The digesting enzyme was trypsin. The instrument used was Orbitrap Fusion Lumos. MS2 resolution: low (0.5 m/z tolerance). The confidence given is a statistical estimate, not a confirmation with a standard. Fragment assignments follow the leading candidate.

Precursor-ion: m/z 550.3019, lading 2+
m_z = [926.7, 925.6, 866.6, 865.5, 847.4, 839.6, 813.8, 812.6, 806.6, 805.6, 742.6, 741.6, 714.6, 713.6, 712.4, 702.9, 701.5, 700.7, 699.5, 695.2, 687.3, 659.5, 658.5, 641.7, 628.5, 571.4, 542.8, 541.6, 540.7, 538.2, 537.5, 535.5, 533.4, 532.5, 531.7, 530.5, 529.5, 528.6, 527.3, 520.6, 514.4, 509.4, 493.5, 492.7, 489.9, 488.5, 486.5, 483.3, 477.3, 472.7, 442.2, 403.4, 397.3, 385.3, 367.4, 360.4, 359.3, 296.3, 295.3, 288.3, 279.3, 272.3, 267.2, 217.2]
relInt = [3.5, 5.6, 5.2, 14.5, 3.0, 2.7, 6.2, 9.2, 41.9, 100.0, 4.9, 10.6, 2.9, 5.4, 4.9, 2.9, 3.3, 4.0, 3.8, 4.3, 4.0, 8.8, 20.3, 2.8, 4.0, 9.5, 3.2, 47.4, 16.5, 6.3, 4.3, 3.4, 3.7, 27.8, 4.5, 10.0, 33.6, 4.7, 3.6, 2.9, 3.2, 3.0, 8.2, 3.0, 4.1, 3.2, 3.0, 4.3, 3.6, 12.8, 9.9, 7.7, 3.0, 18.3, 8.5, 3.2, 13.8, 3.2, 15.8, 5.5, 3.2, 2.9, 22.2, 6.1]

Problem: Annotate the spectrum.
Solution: 288.3 = y2 +LR, 359.3 = y3 +A, 529.5 = y5 +GI, 658.5 = y6 +E, 805.6 = y7 +F, 295.3 = b2 +FF, 442.2 = b3 +F, 571.4 = b4 +E, 628.5 = b5 +G, 741.6 = b6 +I, 812.6 = b7 +A, 925.6 = b8 +L, 267.2 = a2, 541.6 = precursor-H2O²⁺, 360.4 = y3+i, 530.5 = y5+i, 659.5 = y6+i, 742.6 = b6+i, 806.6 = y7+i, 813.8 = b7+i, 926.7 = b8+i

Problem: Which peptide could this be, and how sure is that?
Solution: FFFEGIALR
Confidence in the match: 0.99

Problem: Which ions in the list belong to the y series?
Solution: y2, y3, y5, y6 and y7.